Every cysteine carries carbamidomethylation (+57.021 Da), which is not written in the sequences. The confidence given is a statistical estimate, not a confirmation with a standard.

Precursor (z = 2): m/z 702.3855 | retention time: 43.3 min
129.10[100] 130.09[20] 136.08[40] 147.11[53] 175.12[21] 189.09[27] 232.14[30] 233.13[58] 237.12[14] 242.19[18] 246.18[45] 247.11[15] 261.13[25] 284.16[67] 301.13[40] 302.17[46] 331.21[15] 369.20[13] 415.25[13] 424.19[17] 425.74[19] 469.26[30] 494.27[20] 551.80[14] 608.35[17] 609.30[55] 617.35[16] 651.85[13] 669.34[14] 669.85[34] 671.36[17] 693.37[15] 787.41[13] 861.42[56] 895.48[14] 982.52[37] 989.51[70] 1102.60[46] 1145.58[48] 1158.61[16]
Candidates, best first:
* TSILKEDIEEVK [confident]
Elemental formula: C61H106N14O23
Monoisotopic mass: 1402.7555 Da
Error: +0.7 ppm
Share of listed intensity explained: 52%
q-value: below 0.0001
Protein: RuvB-like helicase (A0A7M7QZV2)
Fragment ions:
mz,ion
147.11,y1
246.18,y2
617.35,y5
861.42,y7
989.51,y8
1102.60,y9
551.80,y9++
608.35,y10++
651.85,y11++
189.09,b2
302.17,b3
415.25,b4
787.41,b7
129.10,y1-H2O
130.09,y1-NH3
284.16,b3-H2O
693.37,precursor-H2O++
242.19,int LK

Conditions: The sample was prepared from Nasonia vitripennis. For digestion, trypsin was used. Instrument used: Q Exactive HF.